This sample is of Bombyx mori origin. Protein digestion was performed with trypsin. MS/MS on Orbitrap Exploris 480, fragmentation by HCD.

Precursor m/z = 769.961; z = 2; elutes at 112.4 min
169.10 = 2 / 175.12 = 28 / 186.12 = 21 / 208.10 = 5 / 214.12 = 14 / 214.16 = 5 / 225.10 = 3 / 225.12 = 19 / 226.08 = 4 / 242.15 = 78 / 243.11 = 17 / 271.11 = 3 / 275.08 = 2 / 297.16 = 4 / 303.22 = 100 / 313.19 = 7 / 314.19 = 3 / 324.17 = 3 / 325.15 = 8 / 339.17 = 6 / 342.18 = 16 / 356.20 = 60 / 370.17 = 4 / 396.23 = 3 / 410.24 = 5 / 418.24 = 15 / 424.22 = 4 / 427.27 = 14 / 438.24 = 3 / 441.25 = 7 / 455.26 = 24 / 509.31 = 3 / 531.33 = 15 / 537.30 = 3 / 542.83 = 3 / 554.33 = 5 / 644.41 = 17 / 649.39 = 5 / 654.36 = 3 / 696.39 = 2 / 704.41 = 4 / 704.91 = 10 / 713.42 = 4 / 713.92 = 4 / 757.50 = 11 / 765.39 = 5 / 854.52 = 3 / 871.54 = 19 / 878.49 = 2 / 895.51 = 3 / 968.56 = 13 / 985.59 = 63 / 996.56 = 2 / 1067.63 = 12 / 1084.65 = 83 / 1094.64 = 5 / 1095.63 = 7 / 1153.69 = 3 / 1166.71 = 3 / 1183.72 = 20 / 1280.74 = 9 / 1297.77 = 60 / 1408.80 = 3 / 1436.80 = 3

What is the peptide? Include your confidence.
IQNVVNNLIIDKR
Reliability: 0.99

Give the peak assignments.
y1 175.12
internal NV-CO 186.12
internal NV 214.12
a2 214.16
b2-NH3 225.12
b2 242.15
internal QN 243.11
y2 303.22
internal NVV 313.19
b3-NH3 339.17
internal QNV 342.18
b3 356.20
y3 418.24
y7-H2O²⁺ 427.27
b4-NH3 438.24
internal QNVV 441.25
b4 455.26
y4 531.33
b5-NH3 537.30
y9²⁺ 542.83
b5 554.33
y5 644.41
y11²⁺ 649.39
y12-H2O²⁺ 704.41
y12-NH3²⁺ 704.91
y12²⁺ 713.42
y12²⁺ M+1 713.92
y6 757.50
b7-NH3 765.39
y7-NH3 854.52
y7 871.54
b8-NH3 878.49
b8 895.51
y8-NH3 968.56
y8 985.59
y9-NH3 1067.63
y9 1084.65
y10-NH3 1166.71
y10 1183.72
y11-NH3 1280.74
y11 1297.77
y12-NH3 1408.80

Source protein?
Low molecular mass lipoprotein PBMHPC-23 (P09338), residues 65 to 77 (shared; other genes: 2).

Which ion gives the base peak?
The ion y2 gives the peak at m/z 303.22; it corresponds to the last 2 residues (KR), charge 1+.

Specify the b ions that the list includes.
b2, b3, b4, b5 and b8.

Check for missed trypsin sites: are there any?
1; cleavage was missed after K12.